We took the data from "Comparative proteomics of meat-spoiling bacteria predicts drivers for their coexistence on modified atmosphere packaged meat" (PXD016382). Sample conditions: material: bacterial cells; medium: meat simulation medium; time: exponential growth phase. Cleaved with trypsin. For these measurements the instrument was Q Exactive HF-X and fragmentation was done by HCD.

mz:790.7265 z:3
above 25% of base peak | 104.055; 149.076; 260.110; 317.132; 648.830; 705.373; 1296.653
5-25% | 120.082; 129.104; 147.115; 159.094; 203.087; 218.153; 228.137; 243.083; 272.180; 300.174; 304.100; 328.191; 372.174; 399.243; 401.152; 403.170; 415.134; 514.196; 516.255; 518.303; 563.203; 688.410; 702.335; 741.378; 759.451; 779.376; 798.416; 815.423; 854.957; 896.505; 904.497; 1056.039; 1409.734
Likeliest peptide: MQGMDVLWLPGMDHAGIATQAK
Estimated confidence: 0.99
Chemical formula: C103H164N28O30S3
Error: +10.4 ppm
Share of listed intensity explained: 83%
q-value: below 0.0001
Order not fixed by the main ion series: M1-Q2, M4-D5, P10-D13, G16-I17, A18-Q20
Fragment matches:
y1	147.115
y2	218.153
y5	518.303
y7	688.410
y8	759.451
y9	896.505
y13	1296.653
y13^2	648.830
y14	1409.734
y14^2	705.373
y15^2	798.416
y16^2	854.957
y17^2	904.497
y20^2	1056.039
b2	260.110
b3	317.132
b5	563.203
y1-18	129.104
b2-17	243.083
int. LW-28	272.180
int. LW	300.174
int. GMD	304.100
int. DVL	328.191
int. VLW	399.243
int. PGMD	401.152
int. GMDV	403.170
immonium M	104.055
immonium W	159.094